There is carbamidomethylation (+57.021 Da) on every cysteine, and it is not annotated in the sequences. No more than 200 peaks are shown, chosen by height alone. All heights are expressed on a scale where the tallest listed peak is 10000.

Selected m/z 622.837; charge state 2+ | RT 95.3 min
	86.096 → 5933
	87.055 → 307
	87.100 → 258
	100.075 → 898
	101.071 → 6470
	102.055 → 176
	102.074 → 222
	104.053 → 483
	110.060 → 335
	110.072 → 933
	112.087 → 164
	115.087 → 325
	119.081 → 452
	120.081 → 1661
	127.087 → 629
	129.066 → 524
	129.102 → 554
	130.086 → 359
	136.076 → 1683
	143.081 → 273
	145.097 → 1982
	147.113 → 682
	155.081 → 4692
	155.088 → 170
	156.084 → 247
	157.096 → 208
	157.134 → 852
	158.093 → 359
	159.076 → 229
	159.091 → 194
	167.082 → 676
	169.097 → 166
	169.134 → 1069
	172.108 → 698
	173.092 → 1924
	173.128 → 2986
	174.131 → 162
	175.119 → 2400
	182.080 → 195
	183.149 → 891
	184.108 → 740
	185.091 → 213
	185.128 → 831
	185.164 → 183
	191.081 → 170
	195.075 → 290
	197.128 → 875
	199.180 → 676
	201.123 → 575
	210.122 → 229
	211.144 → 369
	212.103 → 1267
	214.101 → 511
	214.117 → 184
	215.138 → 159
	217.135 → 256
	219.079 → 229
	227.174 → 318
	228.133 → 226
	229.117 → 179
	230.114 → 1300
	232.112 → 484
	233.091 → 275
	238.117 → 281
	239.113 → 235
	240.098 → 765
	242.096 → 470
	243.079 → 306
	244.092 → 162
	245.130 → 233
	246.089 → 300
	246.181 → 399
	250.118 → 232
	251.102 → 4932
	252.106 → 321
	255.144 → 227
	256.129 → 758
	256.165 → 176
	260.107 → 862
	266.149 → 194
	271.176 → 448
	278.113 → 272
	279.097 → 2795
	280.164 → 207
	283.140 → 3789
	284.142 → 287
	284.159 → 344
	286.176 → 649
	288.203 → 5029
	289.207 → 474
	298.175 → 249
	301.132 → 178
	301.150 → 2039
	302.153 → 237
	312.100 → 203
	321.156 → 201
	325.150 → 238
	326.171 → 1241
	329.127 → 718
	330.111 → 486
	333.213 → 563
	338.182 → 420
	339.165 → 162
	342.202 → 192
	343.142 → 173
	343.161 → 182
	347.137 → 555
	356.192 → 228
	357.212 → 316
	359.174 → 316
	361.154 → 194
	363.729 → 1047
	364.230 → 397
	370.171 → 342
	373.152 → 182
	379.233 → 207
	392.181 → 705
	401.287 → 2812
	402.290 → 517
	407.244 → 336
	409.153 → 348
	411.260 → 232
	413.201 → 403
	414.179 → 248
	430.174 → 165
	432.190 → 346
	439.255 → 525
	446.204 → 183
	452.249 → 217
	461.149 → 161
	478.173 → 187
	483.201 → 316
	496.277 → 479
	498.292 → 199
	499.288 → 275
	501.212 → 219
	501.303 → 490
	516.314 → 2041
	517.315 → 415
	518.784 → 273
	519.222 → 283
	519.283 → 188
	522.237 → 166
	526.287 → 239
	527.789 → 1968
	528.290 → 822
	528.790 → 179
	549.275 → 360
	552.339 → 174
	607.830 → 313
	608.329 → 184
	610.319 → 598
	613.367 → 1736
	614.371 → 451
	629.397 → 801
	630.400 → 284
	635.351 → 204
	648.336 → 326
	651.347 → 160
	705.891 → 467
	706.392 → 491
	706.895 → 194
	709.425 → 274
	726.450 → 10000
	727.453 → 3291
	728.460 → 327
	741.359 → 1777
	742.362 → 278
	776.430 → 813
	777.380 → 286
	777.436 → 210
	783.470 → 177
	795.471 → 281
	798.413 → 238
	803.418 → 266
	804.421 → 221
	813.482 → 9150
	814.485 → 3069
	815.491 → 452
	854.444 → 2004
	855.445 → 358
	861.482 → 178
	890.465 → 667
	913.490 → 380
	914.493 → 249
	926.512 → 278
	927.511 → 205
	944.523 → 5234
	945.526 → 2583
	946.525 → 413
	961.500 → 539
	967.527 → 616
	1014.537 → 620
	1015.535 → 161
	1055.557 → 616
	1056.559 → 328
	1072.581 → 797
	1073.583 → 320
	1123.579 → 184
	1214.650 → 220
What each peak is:
| m/z | ion |
|---|---|
| 175.119 | y1 +R |
| 288.203 | y2 +L |
| 401.287 | y3 +I |
| 516.314 | y4 +D |
| 629.397 | y5 +I |
| 726.450 | y6 +P |
| 363.729 | y6²⁺ |
| 813.482 | y7 +S |
| 407.244 | y7²⁺ |
| 944.523 | y8 +M |
| 1072.581 | y9 +Q |
| 173.092 | b2 +AT |
| 301.150 | b3 +Q |
| 432.190 | b4 +M |
| 519.222 | b5 +S |
| 158.093 | y1-NH3 |
| 271.176 | y2-NH3 |
| 499.288 | y4-NH3 |
| 709.425 | y6-NH3 |
| 795.471 | y7-H2O |
| 926.512 | y8-H2O |
| 1055.557 | y9-NH3 |
| 527.789 | y9-H2O²⁺ |
| 155.081 | b2-H2O |
| 283.140 | b3-H2O |
| 414.179 | b4-H2O |
| 501.212 | b5-H2O |
| 145.097 | a2 |
| 157.096 | int(SP-CO) |
| 167.082 | int(SP-H2O) |
| 183.149 | int(PI-CO) |
| 185.091 | int(SP) |
| 199.180 | int(IL-CO) |
| 201.123 | int(ID-CO) |
| 211.144 | int(PI) |
| 212.103 | int(TQ-H2O) |
| 219.079 | int(MS) |
| 227.174 | int(IL) |
| 229.117 | int(ID) |
| 230.114 | int(TQ) |
| 232.112 | int(QM-CO) |
| 260.107 | int(QM) |
| 280.164 | int(SPI-H2O) |
| 298.175 | int(SPI) |
| 326.171 | int(PID) |
| 329.127 | int(QMS-H2O) |
| 342.202 | int(IDI) |
| 343.142 | int(TQM-H2O) |
| 347.137 | int(QMS) |
| 361.154 | int(TQM) |
| 413.201 | int(SPID) |
| 439.255 | int(PIDI) |
| 552.339 | int(PIDIL) |
| 86.096 | immonium L/I |
| 101.071 | immonium Q |
| 104.053 | immonium M |
| 112.087 | immonium R-NH3 |
| 87.100 | immonium L/I isotope |
| 102.074 | immonium Q isotope |
| 156.084 | b2-H2O isotope |
| 284.142 | b3-H2O isotope |
| 289.207 | y2 isotope |
| 302.153 | b3 isotope |
| 364.230 | y6²⁺ isotope |
| 402.290 | y3 isotope |
| 517.315 | y4 isotope |
| 528.290 | y9-H2O²⁺ isotope |
| 528.790 | y9-H2O²⁺ 2nd isotope |
| 630.400 | y5 isotope |
| 727.453 | y6 isotope |
| 728.460 | y6 2nd isotope |
| 814.485 | y7 isotope |
| 815.491 | y7 2nd isotope |
| 927.511 | y8-H2O isotope |
| 945.526 | y8 isotope |
| 946.525 | y8 2nd isotope |
| 1056.559 | y9-NH3 isotope |
| 1073.583 | y9 isotope |
Matches:
  ATQMSPIDILR (0.99)
Molecular formula: C53H93N15O17S
Theoretical neutral mass: 1243.6595 Da
Intensity explained: 63%
Cleavages seen: 9 of 10
Protein match: Metalloendopeptidase (LOC127351996, A0A8C4HRP6)
Protein positions: 255-265
Species: Dicentrarchus labrax
Neutral mass: 1243.659 Da
Order not shown by the fragments: A1-T2

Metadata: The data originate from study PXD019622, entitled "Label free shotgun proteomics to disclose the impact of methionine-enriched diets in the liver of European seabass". The sample analysed here came from Dicentrarchus labrax. Conditions of this sample: material: liver; time: 85 days of feeding. The digest was prepared with trypsin. Instrument of acquisition: Q Exactive.